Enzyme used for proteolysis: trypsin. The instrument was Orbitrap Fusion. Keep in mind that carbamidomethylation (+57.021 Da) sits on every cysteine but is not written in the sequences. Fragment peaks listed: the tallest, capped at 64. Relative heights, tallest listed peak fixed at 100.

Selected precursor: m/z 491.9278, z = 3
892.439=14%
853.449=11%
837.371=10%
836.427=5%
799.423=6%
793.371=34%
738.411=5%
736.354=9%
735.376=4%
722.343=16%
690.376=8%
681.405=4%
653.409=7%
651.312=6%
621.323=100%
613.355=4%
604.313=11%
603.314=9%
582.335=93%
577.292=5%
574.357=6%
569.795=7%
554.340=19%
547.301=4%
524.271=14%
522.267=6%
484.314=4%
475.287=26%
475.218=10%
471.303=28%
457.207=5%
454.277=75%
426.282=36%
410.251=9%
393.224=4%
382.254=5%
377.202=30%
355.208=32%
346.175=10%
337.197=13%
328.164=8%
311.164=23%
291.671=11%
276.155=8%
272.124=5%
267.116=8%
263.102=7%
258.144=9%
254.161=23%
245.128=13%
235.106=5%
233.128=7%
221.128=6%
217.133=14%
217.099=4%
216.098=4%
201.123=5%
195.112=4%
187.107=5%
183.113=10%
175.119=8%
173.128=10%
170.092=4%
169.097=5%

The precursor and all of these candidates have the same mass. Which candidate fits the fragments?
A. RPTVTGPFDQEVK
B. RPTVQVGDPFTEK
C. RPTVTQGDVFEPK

B. Matched b and y ions stand at 3 for A, 15 for B and 4 for C.

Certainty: 0.99
Fragment ions: [(621.323, "y5"), (582.335, "b5"), (454.277, "b4"), (426.282, "a4"), (793.371, "y7"), (355.208, "b3"), (377.202, "y3"), (254.161, "b2"), (311.164, "y5²⁺"), (554.340, "a5"), (217.133, "int PF-CO"), (524.271, "y4"), (892.439, "y8"), (245.128, "int PF"), (337.197, "b3-H2O"), (853.449, "b8"), (291.671, "b5²⁺"), (173.128, "int TV-CO"), (346.175, "int PFT"), (475.218, "int PFTE"), (183.113, "int TV-H2O"), (258.144, "y2-H2O"), (736.354, "y6"), (603.314, "y5-H2O"), (276.155, "y2"), (328.164, "int PFT-H2O"), (653.409, "a6"), (201.123, "int TV"), (272.124, "int VGD"), (836.427, "b8-NH3"), (681.405, "b6")]